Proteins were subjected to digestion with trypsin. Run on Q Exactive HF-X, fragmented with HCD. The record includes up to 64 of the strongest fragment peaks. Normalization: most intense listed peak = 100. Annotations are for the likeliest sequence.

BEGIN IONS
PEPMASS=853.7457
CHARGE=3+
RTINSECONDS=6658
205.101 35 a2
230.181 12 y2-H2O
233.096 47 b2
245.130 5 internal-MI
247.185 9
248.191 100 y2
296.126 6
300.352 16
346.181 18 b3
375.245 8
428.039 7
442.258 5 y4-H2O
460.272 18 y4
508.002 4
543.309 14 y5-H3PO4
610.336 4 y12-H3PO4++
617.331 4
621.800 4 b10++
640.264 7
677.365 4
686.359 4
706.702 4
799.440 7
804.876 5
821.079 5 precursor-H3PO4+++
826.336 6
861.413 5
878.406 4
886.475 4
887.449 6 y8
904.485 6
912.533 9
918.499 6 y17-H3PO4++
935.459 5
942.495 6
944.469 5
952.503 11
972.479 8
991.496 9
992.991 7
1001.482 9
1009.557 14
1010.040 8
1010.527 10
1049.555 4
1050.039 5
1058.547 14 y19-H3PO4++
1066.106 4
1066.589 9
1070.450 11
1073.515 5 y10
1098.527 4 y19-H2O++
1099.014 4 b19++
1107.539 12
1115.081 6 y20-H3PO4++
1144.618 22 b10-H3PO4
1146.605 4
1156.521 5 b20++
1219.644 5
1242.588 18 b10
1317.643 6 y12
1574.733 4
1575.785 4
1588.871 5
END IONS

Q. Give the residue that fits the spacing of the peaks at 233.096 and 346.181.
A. Here the gap is 113.085, a match for leucine or isoleucine (L/I) with its residue mass of 113.084.

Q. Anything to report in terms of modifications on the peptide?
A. Yes, the peptide carries phosphorylation on S5, a heavy SILAC label on R8, a SILAC label on K17, phosphorylation on T18 and a SILAC label on K22.

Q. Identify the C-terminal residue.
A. Lysine (K).

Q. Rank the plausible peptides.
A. TMIIS(+79.97)PER(+6.02)LDPFADGGK(+4.03)T(+79.97)PDPK(+4.03)
Chance of being right: 99%

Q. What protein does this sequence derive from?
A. Splicing factor 3B subunit 1 (SF3B1, O75533), residues 125 to 146.

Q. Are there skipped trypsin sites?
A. Zero missed sites.

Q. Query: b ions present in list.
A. b2, b3, b10, b19 and b20.